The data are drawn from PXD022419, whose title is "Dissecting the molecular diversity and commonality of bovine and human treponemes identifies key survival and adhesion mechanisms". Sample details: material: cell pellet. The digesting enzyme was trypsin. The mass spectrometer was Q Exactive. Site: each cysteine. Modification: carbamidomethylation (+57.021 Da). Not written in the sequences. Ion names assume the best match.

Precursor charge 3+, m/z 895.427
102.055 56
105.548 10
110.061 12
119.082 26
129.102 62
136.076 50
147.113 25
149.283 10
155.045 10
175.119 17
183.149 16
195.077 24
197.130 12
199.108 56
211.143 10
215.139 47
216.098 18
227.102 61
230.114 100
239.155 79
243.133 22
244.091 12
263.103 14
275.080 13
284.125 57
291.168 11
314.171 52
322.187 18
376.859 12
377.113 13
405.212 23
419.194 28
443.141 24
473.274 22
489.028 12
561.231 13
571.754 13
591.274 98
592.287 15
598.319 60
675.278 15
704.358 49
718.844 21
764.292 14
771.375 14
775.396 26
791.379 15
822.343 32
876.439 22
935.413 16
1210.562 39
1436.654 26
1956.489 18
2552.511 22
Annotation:
  147.113 y1 +K
  291.168 y3 +GS
  405.212 y4 +N
  591.274 y6 +GE
  704.358 y7 +I
  775.396 y8 +A
  876.439 y9 +T
  1210.562 y12 +GYN
  1436.654 y14 +PE
  718.844 y14^2
  675.278 b6
  822.343 b7 +F
  935.413 b8 +I
  129.102 y1-H2O
  284.125 internal PEG
  314.171 internal IEA
  377.113 internal CTD
  561.231 internal PEGYN
  102.055 imm E
  136.076 imm Y
Suggested sequence: LANCTDFIEALPEGYNTAIGENGSK
Probability correct: 0.99
Modified residues: only the fixed ones; Formula: C115H178N30O42S; Calculated mass: 2683.2436 Da; Intensity explained: 45%; Bond coverage: 12 of 24; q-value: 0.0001; Protein match: ABC transporter ATP-binding protein (FUT82_03055, A0A0B7GZ12); Neutral mass: 2683.259 Da